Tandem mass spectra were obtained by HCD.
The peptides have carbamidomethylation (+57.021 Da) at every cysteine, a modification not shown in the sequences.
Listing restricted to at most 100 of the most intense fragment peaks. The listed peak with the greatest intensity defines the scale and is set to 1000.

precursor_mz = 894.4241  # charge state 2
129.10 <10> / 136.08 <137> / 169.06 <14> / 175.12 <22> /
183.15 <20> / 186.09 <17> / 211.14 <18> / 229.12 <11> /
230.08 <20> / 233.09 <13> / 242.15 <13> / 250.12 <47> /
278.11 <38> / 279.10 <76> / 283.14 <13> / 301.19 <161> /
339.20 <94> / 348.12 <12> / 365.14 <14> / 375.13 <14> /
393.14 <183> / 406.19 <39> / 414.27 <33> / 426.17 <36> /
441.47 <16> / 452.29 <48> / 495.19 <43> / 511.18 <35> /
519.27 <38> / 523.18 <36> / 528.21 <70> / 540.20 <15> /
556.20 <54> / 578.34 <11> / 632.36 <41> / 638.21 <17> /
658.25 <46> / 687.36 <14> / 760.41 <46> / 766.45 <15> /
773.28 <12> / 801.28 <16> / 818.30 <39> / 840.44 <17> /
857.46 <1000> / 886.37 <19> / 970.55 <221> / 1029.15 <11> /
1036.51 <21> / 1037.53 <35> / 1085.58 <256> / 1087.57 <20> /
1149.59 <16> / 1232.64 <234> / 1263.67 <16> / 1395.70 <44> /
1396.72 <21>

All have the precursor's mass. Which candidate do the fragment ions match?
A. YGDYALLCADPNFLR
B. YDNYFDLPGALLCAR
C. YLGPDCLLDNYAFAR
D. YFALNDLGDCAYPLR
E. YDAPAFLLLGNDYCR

The peptide is YDNYFDLPGALLCAR (B).

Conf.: confident
Identified fragments: 136.08 -> immonium Y | 175.12 -> y1 | 183.15 -> int. LP-CO | 211.14 -> int. LP | 229.12 -> int. DL | 230.08 -> int. DN | 242.15 -> int. GAL | 250.12 -> int. NY-CO | 278.11 -> int. NY | 279.10 -> b2 | 339.20 -> int. LPGA | 365.14 -> a3 | 375.13 -> b3-H2O | 393.14 -> b3 | 406.19 -> y3 | 426.17 -> int. YFD | 452.29 -> int. PGALL | 519.27 -> y4 | 528.21 -> a4 | 540.20 -> int. DNYF | 556.20 -> b4 | 632.36 -> y5 | 760.41 -> y7 | 801.28 -> b6-NH3 | 818.30 -> b6 | 840.44 -> y8-NH3 | 857.46 -> y8 | 970.55 -> y9 | 1085.58 -> y10 | 1232.64 -> y11 | 1395.70 -> y12